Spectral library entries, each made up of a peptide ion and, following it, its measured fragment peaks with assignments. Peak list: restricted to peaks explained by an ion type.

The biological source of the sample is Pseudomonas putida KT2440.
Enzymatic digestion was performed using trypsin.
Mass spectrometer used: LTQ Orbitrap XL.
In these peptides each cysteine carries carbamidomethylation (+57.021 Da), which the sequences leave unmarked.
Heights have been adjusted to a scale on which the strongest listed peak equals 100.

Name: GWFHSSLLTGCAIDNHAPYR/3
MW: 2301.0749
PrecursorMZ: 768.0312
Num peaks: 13
175.1180 20 y1+
244.1082 46 b2+
435.2354 100 y3+
506.2708 69 y4+
637.9709 30 y17+++
638.3027 51 y17+++ iso1
757.3738 37 y6+
872.3997 73 y7+
887.9294 39 y16++
956.4579 22 y17++
985.4891 19 y8+
1056.5269 18 y9+
1273.5709 20 y11+
Match probability: 99%